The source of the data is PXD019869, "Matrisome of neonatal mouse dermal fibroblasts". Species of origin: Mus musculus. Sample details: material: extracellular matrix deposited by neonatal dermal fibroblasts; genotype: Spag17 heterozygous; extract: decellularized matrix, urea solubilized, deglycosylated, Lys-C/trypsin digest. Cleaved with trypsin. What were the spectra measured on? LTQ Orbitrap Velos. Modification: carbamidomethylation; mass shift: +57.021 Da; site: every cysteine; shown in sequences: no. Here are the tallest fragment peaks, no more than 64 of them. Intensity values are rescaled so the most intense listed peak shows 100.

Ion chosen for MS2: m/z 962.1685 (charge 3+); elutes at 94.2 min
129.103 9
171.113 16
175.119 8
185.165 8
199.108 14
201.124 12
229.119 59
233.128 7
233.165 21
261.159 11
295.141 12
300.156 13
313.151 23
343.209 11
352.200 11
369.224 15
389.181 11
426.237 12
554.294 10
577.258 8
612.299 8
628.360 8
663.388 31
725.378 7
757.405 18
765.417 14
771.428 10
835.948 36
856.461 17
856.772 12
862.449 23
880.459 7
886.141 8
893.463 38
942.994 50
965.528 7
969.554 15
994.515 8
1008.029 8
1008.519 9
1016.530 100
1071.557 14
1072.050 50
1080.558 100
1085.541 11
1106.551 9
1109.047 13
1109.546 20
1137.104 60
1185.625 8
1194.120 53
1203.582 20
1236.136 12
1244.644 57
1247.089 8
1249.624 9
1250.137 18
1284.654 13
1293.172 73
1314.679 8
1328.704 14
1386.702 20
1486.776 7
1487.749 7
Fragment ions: {"y1": 175.12, "y3": 369.22, "y6": 757.41, "y7": 856.46, "y8": 969.55, "y11 2+": 663.39, "y13 2+": 771.43, "y14 2+": 835.95, "y15 2+": 893.46, "y16 2+": 942.99, "y17 2+": 1016.53, "y18 2+": 1080.56, "y19 2+": 1137.10, "y20 2+": 1194.12, "y21 2+": 1244.64, "y22 2+": 1293.17, "y22 3+": 862.45, "y23 2+": 1328.70, "b2": 229.12, "b3": 300.16, "b6": 612.30, "b7": 725.38, "y3-NH3": 352.20, "y17-NH3 2+": 1008.03, "y18-H2O 2+": 1071.56, "y18-NH3 2+": 1072.05, "y21-NH3 2+": 1236.14, "y22-NH3 2+": 1284.65, "b20-NH3 2+": 1106.55, "b22-H2O 2+": 1249.62, "b22-NH3 2+": 1250.14, "a2": 201.12, "internal-PT-CO": 171.11, "internal-PT": 199.11, "internal-PTN-H2O": 295.14, "internal-PTN": 313.15, "internal-TWT": 389.18, "internal-PTNL": 426.24, "internal-PTNLQ": 554.29}
Sequence: LDAPTNLQFVN(deam)ETDRTVLVTWTPPR, 99%
Modified residues: deamidation on N11
Calculated mass: 2883.4767 Da
Explained intensity: 80%
Bonds covered: 17 of 24
Protein match: Fibronectin (Fn1, P11276)
Location: 996-1020
Stretches of unproven order: L1-D2, T13-D14, R15-V17, T20-T22